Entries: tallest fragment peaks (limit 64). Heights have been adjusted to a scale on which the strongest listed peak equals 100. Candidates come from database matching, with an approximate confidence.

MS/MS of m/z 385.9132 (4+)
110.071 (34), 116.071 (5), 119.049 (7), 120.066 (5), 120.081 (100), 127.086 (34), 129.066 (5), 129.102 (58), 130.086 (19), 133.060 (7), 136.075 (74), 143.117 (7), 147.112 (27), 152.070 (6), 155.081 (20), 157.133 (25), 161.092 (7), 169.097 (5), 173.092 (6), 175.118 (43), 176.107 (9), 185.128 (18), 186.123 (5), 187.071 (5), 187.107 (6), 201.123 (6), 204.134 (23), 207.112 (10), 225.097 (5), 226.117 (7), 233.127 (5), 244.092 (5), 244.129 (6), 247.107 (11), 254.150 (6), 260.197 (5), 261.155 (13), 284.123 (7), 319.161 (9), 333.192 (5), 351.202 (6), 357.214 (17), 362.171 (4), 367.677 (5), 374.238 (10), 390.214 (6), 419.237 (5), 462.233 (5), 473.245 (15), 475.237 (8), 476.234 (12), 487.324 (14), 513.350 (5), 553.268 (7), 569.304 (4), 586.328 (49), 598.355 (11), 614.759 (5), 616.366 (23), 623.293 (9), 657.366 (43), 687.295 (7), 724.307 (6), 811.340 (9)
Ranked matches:
1. FTSDEHHFSM[+15.9949]MR: weak
2. FTSDEHHFSMM[+15.9949]R: very weak
The site of the modification is ambiguous.
Peak identities, taking the likeliest candidate: 110.071 immonium H | 120.081 immonium F | 175.118 y_1 | 623.293 y_5-CH4SO | 687.295 y_5
Likely co-fragmented peptide: GPELLNK/2 at m/z 385.72, with 147.112 y_1 | 155.081 b_2 | 261.155 y_2 | 284.123 b_3 | 374.238 y_3 | 487.324 y_4 | 616.366 y_5

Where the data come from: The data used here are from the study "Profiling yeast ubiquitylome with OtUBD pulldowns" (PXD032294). The sample under study is from Saccharomyces cerevisiae. Experimental condition: material: whole cell lysate, affinity pulldown eluate; medium: YPD; time: mid-exponential phase. Peptides were produced with trypsin as the protease. Measurements were performed with Q Exactive as the instrument.